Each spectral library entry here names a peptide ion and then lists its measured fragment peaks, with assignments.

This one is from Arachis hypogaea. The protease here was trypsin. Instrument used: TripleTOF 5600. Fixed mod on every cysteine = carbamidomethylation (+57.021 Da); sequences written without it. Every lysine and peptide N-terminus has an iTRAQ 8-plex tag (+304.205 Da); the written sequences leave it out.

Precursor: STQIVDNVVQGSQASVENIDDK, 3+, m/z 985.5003
141.100	14	?
147.108	18	?
201.180	41	?
203.182	20	?
219.191	33	?
221.194	16	?
230.074	14	?
255.109	14	?
305.210	20	tag ion
329.149	15	?
384.155	15	?
392.243	25	b1
451.317	61	y1
493.292	15	b2
566.348	57	y2
621.351	95	b3
681.364	41	y3
681.394	18	?
734.437	100	b4
833.502	52	b5
908.519	14	?
948.523	40	b6
948.551	38	?
1019.548	16	y6-H2O
1037.516	23	?
1037.540	29	y6
1062.536	18	?
1062.576	97	b7
1062.619	31	?
1133.643	15	a8
1136.641	19	?
1161.618	32	?
1161.636	56	b8
1161.661	69	?
1223.659	16	y8
1260.721	28	b9
1260.756	14	?
1261.707	17	?
1294.702	21	y9
1445.774	17	b11
Probability correct: 0.99